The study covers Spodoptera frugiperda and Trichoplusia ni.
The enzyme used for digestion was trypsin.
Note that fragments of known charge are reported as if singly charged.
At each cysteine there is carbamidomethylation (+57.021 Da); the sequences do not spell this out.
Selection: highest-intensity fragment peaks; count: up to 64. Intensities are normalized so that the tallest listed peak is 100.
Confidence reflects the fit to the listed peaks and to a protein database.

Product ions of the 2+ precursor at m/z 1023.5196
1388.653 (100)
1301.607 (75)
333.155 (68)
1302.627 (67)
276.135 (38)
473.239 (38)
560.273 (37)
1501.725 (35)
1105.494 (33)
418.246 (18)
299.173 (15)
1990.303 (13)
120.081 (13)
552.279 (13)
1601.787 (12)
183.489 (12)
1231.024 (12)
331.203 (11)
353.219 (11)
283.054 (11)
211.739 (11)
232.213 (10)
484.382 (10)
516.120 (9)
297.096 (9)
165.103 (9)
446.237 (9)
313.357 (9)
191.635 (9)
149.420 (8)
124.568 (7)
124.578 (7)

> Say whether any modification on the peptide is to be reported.
Negative.

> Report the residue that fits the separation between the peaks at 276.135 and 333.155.
A gap of 57.020 fits glycine (G), residue mass 57.021.

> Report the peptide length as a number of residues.
19 amino acid residues.

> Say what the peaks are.
- y4, 473.24
- y5 +S, 560.27
- y10, 1105.49
- y12 +PV, 1301.61
- y13 +S, 1388.65
- y14 +L, 1501.73
- b2 +FQ, 276.14
- b3 +G, 333.16
- b4 +L, 446.24
- a4, 418.25
- internal QGL, 299.17
- immonium F, 120.08

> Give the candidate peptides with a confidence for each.
FQGLVLSPVGTQCVSPNDK
Conf.: 99%

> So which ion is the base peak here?
That's y13 at m/z 1388.653, in other words the last 13 residues (SPVGTQCVSPNDK), charge 1+.

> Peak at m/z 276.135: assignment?
It is b2 at m/z 276.135: the first 2 residues (FQ), charge 1+.